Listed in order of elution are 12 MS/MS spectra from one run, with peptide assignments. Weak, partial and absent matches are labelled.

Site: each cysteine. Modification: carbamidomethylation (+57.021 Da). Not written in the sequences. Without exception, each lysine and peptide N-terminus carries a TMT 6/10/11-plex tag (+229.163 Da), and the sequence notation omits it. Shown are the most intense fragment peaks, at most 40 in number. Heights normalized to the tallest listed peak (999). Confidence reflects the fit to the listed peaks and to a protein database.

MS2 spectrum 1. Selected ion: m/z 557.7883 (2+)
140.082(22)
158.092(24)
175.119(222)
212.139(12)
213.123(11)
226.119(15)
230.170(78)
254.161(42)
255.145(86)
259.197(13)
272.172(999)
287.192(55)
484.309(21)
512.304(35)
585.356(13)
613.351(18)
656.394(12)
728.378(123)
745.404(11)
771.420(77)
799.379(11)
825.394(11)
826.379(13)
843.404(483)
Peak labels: 158.092 is y1-NH3 | 175.119 is y1 | 226.119 is int(PQ) | 230.170 is intact tag | 254.161 is y2-H2O | 255.145 is y2-NH3 | 259.197 is a1 | 272.172 is y2 | 287.192 is b1 | 484.309 is a3 | 512.304 is b3 | 585.356 is a4 | 613.351 is b4 | 728.378 is b5 | 825.394 is b6-H2O | 826.379 is b6-NH3 | 843.404 is b6
Top candidate: GPQTDDPR, 0.99
Theoretical neutral mass: 1113.5617 Da
From protein: Protein kinase C gamma type (Prkcg, P63319)

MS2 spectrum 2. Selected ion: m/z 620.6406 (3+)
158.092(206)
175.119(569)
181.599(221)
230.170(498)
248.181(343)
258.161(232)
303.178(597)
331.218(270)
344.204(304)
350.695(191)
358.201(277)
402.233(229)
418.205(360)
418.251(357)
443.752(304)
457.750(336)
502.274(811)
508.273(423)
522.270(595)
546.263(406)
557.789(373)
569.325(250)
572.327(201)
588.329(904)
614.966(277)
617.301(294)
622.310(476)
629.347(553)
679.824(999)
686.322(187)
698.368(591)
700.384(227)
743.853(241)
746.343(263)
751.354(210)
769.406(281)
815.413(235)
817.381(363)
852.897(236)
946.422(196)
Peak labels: 158.092 is y1-NH3 | 175.119 is y1 | 230.170 is intact tag | 258.161 is b2^2+ | 331.218 is a1 | 358.201 is b4^2+ | 457.750 is b6^2+ | 502.274 is y4 | 522.270 is b7^2+ | 557.789 is b8^2+ | 569.325 is b3-NH3 | 614.966 is p-NH3^3+ | 617.301 is y5 | 622.310 is b9^2+ | 679.824 is b10^2+ | 698.368 is b4-NH3 | 743.853 is b11^2+ | 746.343 is y6 | 751.354 is y13^2+ | 769.406 is b5-NH3 | 817.381 is y7 | 946.422 is y8
Top candidate: ERAEAQEAEDQQAR, 0.99
Theoretical neutral mass: 1858.8972 Da
From protein: Proprotein convertase subtilisin/kexin type 1 inhibitor (Pcsk1n, A0ABK0LIQ8)

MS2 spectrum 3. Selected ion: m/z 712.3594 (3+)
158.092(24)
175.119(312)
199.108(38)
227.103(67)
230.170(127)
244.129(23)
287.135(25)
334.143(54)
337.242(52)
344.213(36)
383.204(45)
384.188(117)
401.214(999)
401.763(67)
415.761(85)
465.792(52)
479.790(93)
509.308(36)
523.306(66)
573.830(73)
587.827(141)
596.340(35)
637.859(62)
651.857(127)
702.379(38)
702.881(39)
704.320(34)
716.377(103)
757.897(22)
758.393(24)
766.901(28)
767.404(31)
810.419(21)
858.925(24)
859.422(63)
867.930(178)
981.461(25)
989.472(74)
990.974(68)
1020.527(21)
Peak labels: 158.092 is y1-NH3 | 175.119 is y1 | 199.108 is int(PE-CO) | 227.103 is int(PE) | 230.170 is intact tag | 287.135 is y2-NH3 | 344.213 is b1 | 383.204 is y3-H2O | 384.188 is y3-NH3 | 401.214 is y3 | 415.761 is b3^2+ | 479.790 is b4^2+ | 523.306 is b5^2+ | 587.827 is b6^2+ | 651.857 is b7^2+ | 704.320 is y6 | 716.377 is b8^2+ | 757.897 is b9-H2O^2+ | 758.393 is b9-NH3^2+ | 766.901 is b9^2+ | 767.404 is b9^2+ isotope | 810.419 is b10^2+ | 858.925 is b11-H2O^2+ | 859.422 is b11-NH3^2+ | 867.930 is b11^2+
Top candidate: NKEQSEQETSDPER, 0.99
Theoretical neutral mass: 2134.0544 Da
From protein: Isoform 7 of Disks large homolog 2 (Dlg2, Q63622-7)

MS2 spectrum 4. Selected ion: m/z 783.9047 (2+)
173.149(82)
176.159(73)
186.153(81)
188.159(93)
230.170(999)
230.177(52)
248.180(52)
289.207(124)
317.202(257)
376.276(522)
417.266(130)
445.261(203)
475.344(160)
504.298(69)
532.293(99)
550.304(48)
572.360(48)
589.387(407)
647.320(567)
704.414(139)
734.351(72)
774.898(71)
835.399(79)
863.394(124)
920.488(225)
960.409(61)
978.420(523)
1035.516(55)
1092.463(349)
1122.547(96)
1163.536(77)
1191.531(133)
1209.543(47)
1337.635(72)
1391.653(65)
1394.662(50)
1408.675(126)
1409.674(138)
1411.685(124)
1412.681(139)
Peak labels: 230.170 is intact tag | 289.207 is a1 | 317.202 is b1 | 376.276 is y1 | 417.266 is a2 | 445.261 is b2 | 475.344 is y2 | 504.298 is a3 | 532.293 is b3 | 572.360 is y3-NH3 | 589.387 is y3 | 647.320 is b4 | 704.414 is y4 | 734.351 is b5 | 774.898 is p-H2O^2+ | 835.399 is a6 | 863.394 is b6 | 920.488 is y6 | 960.409 is b7-H2O | 978.420 is b7 | 1035.516 is y7 | 1092.463 is b8 | 1122.547 is y8 | 1163.536 is a9 | 1191.531 is b9
Top candidate: SQSDSEDNVK, 0.99
Theoretical neutral mass: 1565.7939 Da
From protein: GRIP and coiled-coil domain-containing protein 2 (Gcc2, D3ZZL9)

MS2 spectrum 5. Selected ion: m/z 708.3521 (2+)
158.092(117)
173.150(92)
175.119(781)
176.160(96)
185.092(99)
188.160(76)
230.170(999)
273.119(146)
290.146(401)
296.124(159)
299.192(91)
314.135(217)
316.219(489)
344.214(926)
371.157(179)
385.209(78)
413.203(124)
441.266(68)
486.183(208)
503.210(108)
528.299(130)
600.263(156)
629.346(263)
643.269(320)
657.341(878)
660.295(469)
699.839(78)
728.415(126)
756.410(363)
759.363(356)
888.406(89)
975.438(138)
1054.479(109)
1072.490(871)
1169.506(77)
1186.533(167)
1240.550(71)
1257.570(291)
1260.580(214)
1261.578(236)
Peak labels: 158.092 is y1-NH3 | 175.119 is y1 | 185.092 is int(PS) | 230.170 is intact tag | 273.119 is y2-NH3 | 290.146 is y2 | 296.124 is int(PSE-H2O) | 314.135 is int(PSE) | 316.219 is a1 | 344.214 is b1 | 371.157 is int(PSGE) | 413.203 is int(PSEV) | 441.266 is b2 | 486.183 is int(PSGED) | 528.299 is b3 | 629.346 is a4 | 643.269 is y6-NH3 | 657.341 is b4 | 660.295 is y6 | 699.839 is p-NH3^2+ | 728.415 is a5 | 756.410 is b5 | 759.363 is y7 | 888.406 is y8 | 975.438 is y9 | 1054.479 is y10-H2O | 1072.490 is y10
Top candidate: NPSEVPSGEDR, 0.99
Theoretical neutral mass: 1414.6891 Da
From protein: Reticulon-3 (Rtn3, Q6RJR6)

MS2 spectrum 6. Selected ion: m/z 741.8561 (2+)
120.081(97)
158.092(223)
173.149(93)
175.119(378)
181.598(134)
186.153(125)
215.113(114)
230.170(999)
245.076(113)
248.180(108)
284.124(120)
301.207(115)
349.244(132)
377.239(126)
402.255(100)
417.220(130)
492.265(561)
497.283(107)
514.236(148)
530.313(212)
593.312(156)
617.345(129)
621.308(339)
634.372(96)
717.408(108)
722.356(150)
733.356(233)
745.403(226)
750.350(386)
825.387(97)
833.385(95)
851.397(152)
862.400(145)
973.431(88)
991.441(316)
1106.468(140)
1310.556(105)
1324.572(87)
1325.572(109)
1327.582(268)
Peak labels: 120.081 is imm F | 158.092 is y1-NH3 | 175.119 is y1 | 215.113 is y2-NH3 | 230.170 is intact tag | 245.076 is int(DE) | 349.244 is a1 | 377.239 is b1 | 417.220 is y4 | 492.265 is b2 | 514.236 is y5-NH3 | 593.312 is a3 | 621.308 is b3 | 722.356 is a4 | 733.356 is y7 | 750.350 is b4 | 833.385 is b5-H2O | 851.397 is b5 | 862.400 is y8 | 973.431 is y9-H2O | 991.441 is y9 | 1106.468 is y10
Top candidate: FDEETTNGQGR, 0.99
Theoretical neutral mass: 1481.6949 Da
From protein: Tropomodulin-2 (Tmod2, P70566)

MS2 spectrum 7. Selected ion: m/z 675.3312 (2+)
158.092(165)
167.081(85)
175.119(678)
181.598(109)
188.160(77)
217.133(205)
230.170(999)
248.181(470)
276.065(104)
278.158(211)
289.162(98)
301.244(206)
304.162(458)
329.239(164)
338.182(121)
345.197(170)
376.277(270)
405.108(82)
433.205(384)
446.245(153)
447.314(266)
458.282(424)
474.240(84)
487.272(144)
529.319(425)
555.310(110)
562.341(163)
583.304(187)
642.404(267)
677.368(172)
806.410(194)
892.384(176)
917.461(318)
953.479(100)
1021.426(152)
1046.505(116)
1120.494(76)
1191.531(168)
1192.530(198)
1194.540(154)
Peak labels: 158.092 is y1-NH3 | 175.119 is y1 | 230.170 is intact tag | 276.065 is int(CD) | 301.244 is a1 | 304.162 is y2 | 329.239 is b1 | 405.108 is int(CDE) | 433.205 is y3 | 458.282 is b2 | 529.319 is b3 | 642.404 is b4 | 892.384 is y7 | 917.461 is b6 | 1021.426 is y8 | 1046.505 is b7
Top candidate: VEALCDEER, 0.99
Theoretical neutral mass: 1348.6496 Da
From protein: Splicing factor, suppressor of white-apricot homolog (Sfswap, D3ZTQ1)

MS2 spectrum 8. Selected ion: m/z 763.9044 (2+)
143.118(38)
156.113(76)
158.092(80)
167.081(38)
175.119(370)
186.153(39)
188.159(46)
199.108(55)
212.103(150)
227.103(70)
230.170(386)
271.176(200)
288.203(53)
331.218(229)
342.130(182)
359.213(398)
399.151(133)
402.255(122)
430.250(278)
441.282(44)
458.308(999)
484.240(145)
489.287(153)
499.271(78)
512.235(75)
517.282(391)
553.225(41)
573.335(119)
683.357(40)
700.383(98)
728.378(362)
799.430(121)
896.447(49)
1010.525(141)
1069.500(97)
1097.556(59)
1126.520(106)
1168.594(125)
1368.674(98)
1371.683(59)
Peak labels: 158.092 is y1-NH3 | 175.119 is y1 | 199.108 is int(PE-CO) | 212.103 is int(PN) | 227.103 is int(PE) | 230.170 is intact tag | 271.176 is y2-NH3 | 288.203 is y2 | 331.218 is a1 | 342.130 is int(PED) | 359.213 is b1 | 399.151 is int(PEDG) | 402.255 is a2 | 430.250 is b2 | 441.282 is y4-NH3 | 458.308 is y4 | 489.287 is a3 | 499.271 is b3-H2O | 512.235 is int(PEDGI) | 517.282 is b3 | 553.225 is int(PNPED) | 573.335 is y5 | 700.383 is a5 | 728.378 is b5 | 799.430 is y7 | 896.447 is y8-NH3 | 1010.525 is y9 | 1069.500 is b8 | 1097.556 is y10 | 1126.520 is b9 | 1168.594 is y11
Top candidate: EASPNPEDGIIR, 0.99
Theoretical neutral mass: 1525.7939 Da
From protein: Plexin-B2 (Plxnb2, A6K7K6)

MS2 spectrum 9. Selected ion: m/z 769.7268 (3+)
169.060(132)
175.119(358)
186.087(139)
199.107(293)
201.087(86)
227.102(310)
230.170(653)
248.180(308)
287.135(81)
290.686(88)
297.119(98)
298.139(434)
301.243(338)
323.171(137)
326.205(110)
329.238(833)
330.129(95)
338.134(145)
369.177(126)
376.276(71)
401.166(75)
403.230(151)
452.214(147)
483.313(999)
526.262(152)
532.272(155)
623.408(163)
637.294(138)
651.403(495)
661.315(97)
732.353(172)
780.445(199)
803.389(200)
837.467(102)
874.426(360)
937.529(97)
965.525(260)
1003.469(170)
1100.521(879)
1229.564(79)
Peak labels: 175.119 is y1 | 186.087 is int(GQ) | 199.107 is int(EP-CO) | 201.087 is int(AE) | 227.102 is int(EP) | 230.170 is intact tag | 287.135 is y2-NH3 | 298.139 is int(PAE) | 301.243 is a1 | 323.171 is int(PGPA) | 329.238 is b1 | 330.129 is int(AEE) | 369.177 is int(PEAA) | 401.166 is int(AAEE) | 403.230 is y3 | 452.214 is int(PGPAE) | 483.313 is b3 | 532.272 is y4 | 623.408 is a5 | 651.403 is b5 | 661.315 is y5 | 732.353 is y6 | 780.445 is b6 | 803.389 is y7 | 837.467 is b7 | 874.426 is y8 | 937.529 is a8 | 965.525 is b8 | 1003.469 is y9 | 1100.521 is y10 | 1229.564 is y11
Top candidate: VPGPAEGQLEPEAAAEEVER, 0.99
Theoretical neutral mass: 2306.1593 Da

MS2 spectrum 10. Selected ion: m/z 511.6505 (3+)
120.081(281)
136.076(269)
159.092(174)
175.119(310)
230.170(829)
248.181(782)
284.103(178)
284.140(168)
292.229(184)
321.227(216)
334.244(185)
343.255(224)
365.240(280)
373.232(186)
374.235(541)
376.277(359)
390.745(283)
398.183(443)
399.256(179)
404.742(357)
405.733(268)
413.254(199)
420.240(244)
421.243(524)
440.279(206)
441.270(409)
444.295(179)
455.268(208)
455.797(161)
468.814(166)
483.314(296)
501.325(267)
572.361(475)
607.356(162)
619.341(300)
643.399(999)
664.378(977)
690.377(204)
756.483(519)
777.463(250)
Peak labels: 136.076 is imm Y | 175.119 is y1 | 230.170 is intact tag | 483.314 is b3-H2O | 501.325 is b3 | 572.361 is b4 | 607.356 is y5 | 643.399 is b5 | 664.378 is y6 | 756.483 is b6 | 777.463 is y7
Top candidate: TIGAALIGYLGVR, 0.95
Theoretical neutral mass: 1531.9289 Da

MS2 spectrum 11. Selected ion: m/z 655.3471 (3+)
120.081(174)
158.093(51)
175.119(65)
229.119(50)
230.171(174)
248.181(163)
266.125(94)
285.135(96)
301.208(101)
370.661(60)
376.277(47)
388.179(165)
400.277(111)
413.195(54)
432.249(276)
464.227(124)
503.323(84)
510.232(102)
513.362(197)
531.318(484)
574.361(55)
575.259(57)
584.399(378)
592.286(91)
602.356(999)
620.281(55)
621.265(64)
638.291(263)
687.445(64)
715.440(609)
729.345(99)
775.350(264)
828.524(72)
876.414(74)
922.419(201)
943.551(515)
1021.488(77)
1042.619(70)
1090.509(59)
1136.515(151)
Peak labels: 158.093 is y1-NH3 | 175.119 is y1 | 230.171 is intact tag | 574.361 is a3 | 602.356 is b3 | 687.445 is a4 | 715.440 is b4 | 828.524 is b5 | 1136.515 is y9
Top candidate: LCVILEPM[Oxidation]QELMSR, 0.60; alternatively LCVILEPMQELM[Oxidation]SR, 0.30

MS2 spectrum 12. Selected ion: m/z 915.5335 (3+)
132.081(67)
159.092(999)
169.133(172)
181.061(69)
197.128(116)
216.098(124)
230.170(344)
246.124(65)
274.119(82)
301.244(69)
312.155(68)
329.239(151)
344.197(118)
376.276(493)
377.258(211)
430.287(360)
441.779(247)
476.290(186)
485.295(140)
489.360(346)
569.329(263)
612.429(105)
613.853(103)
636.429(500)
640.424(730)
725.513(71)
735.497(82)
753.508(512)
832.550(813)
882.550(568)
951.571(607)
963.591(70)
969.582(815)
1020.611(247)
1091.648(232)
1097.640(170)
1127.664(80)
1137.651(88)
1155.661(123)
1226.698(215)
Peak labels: 159.092 is imm W | 169.133 is int(PV-CO) | 197.128 is int(PV) | 216.098 is int(SQ) | 230.170 is intact tag | 246.124 is int(SW-CO) | 274.119 is int(SW) | 301.244 is a1 | 329.239 is b1 | 344.197 is int(PVF) | 376.276 is y1 | 430.287 is b2 | 489.360 is y2 | 612.429 is a4 | 636.429 is y3 | 640.424 is b4 | 725.513 is a5 | 735.497 is y4 | 753.508 is b5 | 832.550 is y5 | 882.550 is b6 | 951.571 is b7-H2O | 963.591 is y6 | 969.582 is b7 | 1020.611 is y7 | 1091.648 is y8 | 1127.664 is a8 | 1137.651 is b8-H2O | 1155.661 is b8 | 1226.698 is b9
Top candidate: VTPLLESWALSQVAGMPVFLK, 0.99
Theoretical neutral mass: 2743.5752 Da
From protein: Serine dehydratase-like (Sdsl, A0A6N3IN21)

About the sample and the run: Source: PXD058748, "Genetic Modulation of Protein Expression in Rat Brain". Source species: Rattus norvegicus. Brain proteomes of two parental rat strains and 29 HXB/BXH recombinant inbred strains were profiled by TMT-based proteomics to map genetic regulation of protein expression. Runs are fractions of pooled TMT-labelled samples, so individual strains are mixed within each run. Conditions of this sample: material: whole brain. The digestion used trypsin. Instrument = Orbitrap Fusion; fragmentation = HCD.